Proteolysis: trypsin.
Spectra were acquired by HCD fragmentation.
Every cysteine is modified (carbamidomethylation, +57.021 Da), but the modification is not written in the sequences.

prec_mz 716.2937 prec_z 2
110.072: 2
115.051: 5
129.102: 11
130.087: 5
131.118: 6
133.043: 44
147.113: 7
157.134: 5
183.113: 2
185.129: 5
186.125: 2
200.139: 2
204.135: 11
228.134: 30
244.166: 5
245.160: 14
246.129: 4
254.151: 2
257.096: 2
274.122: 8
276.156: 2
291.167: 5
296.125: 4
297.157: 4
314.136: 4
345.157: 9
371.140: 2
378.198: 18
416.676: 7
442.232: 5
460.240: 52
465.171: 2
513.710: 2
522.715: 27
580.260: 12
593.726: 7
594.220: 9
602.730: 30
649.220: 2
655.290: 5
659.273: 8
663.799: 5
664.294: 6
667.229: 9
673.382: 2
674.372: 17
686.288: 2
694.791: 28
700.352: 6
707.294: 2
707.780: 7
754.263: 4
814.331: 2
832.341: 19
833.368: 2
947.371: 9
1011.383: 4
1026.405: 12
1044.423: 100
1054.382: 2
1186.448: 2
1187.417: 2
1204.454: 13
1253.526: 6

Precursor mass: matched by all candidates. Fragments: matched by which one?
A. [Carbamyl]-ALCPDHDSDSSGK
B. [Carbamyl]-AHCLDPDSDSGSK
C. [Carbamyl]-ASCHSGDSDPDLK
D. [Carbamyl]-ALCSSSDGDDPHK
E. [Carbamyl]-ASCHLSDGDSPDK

Pick A, [Carbamyl]-ALCPDHDSDSSGK. b and y ions that find a matching peak: 16 for A, 7 for B, 3 for C, 8 for D and 4 for E.

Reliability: 0.99
Identified fragments:
110.072 imm. H
115.051 b1
129.102 y1-H2O
130.087 y1-NH3
133.043 imm. C(cam)
147.113 y1
186.125 y2-H2O
200.139 a2
204.135 y2
228.134 b2
246.129 int. LC-CO
274.122 int. LC
291.167 y3
378.198 y4
416.676 y8++
465.171 int. PDHD
513.710 y10-H2O++
522.715 y10++
580.260 y6
593.726 y11-H2O++
594.220 y11-NH3++
602.730 y11++
659.273 y12++
667.229 int. PDHDSD
707.294 prec-H2O++
707.780 prec-NH3++
814.331 y8-H2O
832.341 y8
947.371 y9
1026.405 y10-H2O
1044.423 y10
1054.382 b9
1186.448 y11-H2O
1187.417 y11-NH3
1204.454 y11